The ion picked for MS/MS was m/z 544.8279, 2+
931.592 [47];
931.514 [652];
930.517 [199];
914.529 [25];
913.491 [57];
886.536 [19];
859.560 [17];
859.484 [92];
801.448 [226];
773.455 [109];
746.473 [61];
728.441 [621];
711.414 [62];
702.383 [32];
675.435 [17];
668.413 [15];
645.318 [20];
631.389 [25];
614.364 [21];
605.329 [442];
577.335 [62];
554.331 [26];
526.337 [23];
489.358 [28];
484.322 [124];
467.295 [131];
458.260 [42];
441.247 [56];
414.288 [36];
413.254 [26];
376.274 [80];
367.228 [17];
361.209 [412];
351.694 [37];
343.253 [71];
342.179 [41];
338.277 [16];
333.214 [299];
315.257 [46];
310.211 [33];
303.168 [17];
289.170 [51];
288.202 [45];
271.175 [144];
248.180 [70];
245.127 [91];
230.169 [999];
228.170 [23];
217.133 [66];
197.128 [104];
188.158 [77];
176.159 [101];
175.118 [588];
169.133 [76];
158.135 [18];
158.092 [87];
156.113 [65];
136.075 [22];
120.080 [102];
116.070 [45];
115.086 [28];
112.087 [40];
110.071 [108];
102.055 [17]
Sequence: (+229.16)-MPFPVIR (confidence 99%)
Modified residues: a TMT 6/10/11-plex tag on the N-terminus; Elemental formula: C49[13C]4H86N11[15N]O10S; Precursor error: -0.2 ppm; Residues whose order the peaks leave open: none
Identified fragments:
* 112.087 = immonium R-NH3
* 120.080 = immonium F
* 158.092 = y_1-NH3
* 169.133 = int(PV-CO)
* 175.118 = y_1
* 197.128 = int(PV)
* 217.133 = int(PF-CO)
* 230.169 = intact tag
* 245.127 = int(PF)
* 271.175 = y_2-NH3
* 288.202 = y_2
* 310.211 = int(PVI)
* 333.214 = a_1
* 342.179 = int(PFP)
* 361.209 = b_1
* 441.247 = int(PFPV)
* 458.260 = b_2
* 467.295 = y_4-NH3
* 484.322 = y_4
* 554.331 = int(PFPVI)
* 577.335 = a_3
* 605.329 = b_3
* 614.364 = y_5-NH3
* 631.389 = y_5
* 702.383 = b_4
* 711.414 = y_6-NH3
* 728.441 = y_6
* 773.455 = a_5
* 801.448 = b_5
* 886.536 = a_6
* 914.529 = b_6

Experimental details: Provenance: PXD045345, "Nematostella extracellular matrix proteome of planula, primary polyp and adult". Material from Nematostella vectensis was analysed. The sample was digested using trypsin. The instrument was Q Exactive.